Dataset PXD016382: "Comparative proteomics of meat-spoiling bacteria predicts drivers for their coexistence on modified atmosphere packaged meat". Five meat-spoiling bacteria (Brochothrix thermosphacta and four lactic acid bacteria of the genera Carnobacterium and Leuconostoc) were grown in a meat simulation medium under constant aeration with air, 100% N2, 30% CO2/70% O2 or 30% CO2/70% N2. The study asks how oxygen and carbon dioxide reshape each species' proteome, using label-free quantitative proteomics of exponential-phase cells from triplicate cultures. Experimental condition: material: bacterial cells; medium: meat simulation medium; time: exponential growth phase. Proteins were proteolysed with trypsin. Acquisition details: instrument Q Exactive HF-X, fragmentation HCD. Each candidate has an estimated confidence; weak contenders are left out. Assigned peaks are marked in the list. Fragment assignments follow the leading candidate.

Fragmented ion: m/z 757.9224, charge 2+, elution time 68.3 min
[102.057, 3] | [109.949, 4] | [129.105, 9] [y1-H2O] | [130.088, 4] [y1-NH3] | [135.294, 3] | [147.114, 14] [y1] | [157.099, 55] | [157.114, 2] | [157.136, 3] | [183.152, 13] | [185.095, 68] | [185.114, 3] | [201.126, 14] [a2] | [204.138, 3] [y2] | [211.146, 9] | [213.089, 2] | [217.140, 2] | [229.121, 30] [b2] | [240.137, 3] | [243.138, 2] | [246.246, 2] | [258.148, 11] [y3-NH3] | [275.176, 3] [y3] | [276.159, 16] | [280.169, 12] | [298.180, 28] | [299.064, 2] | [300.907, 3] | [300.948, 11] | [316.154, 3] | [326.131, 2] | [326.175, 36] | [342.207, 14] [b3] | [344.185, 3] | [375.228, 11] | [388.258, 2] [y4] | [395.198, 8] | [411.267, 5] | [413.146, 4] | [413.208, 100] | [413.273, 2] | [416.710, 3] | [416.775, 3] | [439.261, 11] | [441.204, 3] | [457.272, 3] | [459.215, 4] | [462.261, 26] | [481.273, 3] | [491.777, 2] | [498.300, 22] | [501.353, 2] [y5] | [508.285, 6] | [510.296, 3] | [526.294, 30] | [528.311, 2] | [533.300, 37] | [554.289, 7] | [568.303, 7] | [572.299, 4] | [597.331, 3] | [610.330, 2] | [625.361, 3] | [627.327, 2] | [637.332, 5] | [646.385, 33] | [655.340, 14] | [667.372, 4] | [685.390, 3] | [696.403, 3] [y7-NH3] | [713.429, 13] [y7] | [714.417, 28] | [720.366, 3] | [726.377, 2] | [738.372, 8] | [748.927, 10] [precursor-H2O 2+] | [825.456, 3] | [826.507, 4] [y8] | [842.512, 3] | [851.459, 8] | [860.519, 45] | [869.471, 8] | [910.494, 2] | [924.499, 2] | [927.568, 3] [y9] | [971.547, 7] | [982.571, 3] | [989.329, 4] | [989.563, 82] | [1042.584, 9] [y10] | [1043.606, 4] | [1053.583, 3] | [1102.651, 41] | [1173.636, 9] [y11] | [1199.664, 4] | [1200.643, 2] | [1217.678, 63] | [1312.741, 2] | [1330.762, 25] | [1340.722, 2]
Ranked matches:
1. DLLMDTLPDLLAGK | very likely
Modified residues: none
Formula: C67H115N15O22S
Calculated mass: 1513.8062 Da
Matched intensity: 13%
Cleavages seen: 11 of 13
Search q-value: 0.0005
Protein: Methionyl-tRNA formyltransferase (fmt, A0AAW9KB52)
Residues: 175-188
Measured neutral mass: 1513.830 Da